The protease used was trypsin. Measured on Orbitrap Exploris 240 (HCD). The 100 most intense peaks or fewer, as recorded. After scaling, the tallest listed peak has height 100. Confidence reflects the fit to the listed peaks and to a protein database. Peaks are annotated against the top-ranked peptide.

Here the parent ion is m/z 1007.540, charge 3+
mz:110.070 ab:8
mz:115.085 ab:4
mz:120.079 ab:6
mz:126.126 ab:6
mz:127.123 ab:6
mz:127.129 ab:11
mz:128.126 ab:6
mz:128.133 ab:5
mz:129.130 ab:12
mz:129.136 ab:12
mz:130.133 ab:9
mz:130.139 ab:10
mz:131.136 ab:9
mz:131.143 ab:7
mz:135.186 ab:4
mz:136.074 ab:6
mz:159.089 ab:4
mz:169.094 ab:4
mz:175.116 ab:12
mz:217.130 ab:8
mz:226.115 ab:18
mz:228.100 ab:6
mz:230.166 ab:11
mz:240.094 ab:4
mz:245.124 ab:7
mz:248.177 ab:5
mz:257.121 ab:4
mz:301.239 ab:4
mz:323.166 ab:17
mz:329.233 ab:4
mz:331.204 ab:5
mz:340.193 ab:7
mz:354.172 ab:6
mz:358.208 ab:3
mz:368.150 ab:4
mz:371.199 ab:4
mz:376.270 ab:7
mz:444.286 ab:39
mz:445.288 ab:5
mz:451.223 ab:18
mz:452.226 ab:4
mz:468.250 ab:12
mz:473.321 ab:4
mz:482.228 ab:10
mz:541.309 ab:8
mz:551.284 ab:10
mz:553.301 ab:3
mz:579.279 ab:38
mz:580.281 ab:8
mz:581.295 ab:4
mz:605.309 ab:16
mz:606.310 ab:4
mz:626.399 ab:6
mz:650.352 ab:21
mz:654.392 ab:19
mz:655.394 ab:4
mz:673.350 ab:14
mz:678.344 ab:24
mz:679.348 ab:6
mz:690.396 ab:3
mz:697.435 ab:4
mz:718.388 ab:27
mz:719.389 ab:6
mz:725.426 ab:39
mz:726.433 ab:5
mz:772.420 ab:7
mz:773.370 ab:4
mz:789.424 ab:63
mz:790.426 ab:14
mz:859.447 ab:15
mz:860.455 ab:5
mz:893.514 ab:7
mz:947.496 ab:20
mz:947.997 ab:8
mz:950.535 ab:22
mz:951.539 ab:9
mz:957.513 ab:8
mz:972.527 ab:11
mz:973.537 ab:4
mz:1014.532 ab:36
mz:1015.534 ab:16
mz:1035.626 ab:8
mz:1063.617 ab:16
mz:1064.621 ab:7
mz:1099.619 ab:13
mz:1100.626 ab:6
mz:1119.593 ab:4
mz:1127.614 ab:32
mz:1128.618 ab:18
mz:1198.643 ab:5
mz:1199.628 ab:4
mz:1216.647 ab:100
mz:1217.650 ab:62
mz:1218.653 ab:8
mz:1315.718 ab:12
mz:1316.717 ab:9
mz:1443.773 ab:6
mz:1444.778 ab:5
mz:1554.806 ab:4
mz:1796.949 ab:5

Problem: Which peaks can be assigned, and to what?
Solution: immonium F = 120.079, reporter = 126.126, reporter = 127.123, reporter = 127.129, reporter = 128.126, reporter = 128.133, reporter = 129.130, reporter = 129.136, reporter = 130.133, reporter = 130.139, reporter = 131.136, reporter = 131.143, int AP = 169.094, y1 = 175.116, int PF-CO = 217.130, int PQ = 226.115, tag ion = 230.166, int PF = 245.124, int QQ = 257.121, a1 = 301.239, int PPQ = 323.166, b1 = 329.233, y3 = 331.204, int PQQ = 354.172, int PFL = 358.208, y4 = 444.286, y4 13C = 445.288, int PPQQ = 451.223, int PPQQ 13C = 452.226, int PQQQ = 482.228, b3-CH4SO = 541.309, int PPQQQ = 579.279, int PPQQQ 13C = 580.281, int PQQQV = 581.295, b3 = 605.309, b3 13C = 606.310, b4-CH4SO = 654.392, b4-CH4SO 13C = 655.394, y7 = 673.350, int PPQQQV = 678.344, int PPQQQV 13C = 679.348, a4 = 690.396, b4 = 718.388, b4 13C = 719.389, b5-CH4SO = 725.426, b5-CH4SO 13C = 726.433, y8 = 772.420, b5 = 789.424, b5 13C = 790.426, y9 = 859.447, y9 13C = 860.455, b7-CH4SO = 893.514, y18 2+ = 947.496, y18 2+ 13C = 947.997, b8-CH4SO = 950.535, b8-CH4SO 13C = 951.539, b7 = 957.513, y10 = 972.527, y10 13C = 973.537, b8 = 1014.532, b8 13C = 1015.534, b9-CH4SO = 1063.617, b9-CH4SO 13C = 1064.621, a9 = 1099.619, a9 13C = 1100.626, y11 = 1119.593, b9 = 1127.614, b9 13C = 1128.618, y12-H2O = 1198.643, y12-NH3 = 1199.628, y12 = 1216.647, y12 13C = 1217.650, y12 13C2 = 1218.653, y13 = 1315.718, y13 13C = 1316.717, y14 = 1443.773, y14 13C = 1444.778, y15-NH3 = 1554.806, y17 = 1796.949

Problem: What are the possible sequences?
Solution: (tmt)-VM(ox)ELAPAGLPPQQQVPFLSVGGDIGVR
Confidence: 0.99

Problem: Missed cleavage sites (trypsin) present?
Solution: Missed sites: 0.

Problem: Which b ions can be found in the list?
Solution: b1, b3, b4, b5, b7, b8 and b9.

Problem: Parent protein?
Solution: eEF1A lysine and N-terminal methyltransferase (Mettl13, Q91YR5), residues 358 to 384.